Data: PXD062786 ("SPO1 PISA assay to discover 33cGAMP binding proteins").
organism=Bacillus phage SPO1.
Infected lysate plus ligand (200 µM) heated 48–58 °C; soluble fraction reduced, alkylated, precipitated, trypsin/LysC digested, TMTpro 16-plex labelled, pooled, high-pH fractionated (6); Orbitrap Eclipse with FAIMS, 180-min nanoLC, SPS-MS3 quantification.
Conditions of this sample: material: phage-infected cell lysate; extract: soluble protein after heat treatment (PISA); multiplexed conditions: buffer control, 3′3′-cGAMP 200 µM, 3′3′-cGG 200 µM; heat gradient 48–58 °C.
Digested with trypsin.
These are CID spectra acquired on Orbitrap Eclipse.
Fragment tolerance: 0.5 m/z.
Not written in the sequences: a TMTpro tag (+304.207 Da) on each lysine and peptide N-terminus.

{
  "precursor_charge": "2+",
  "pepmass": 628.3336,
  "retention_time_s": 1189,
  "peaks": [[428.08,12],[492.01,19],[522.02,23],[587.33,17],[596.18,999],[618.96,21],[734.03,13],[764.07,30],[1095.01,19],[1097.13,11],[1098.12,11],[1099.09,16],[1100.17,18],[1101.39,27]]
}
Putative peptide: TQTEGM[Oxidation]LR
Confidence: tentative, 60%
Observed mass: 1254.653 Da
Ions assigned: none made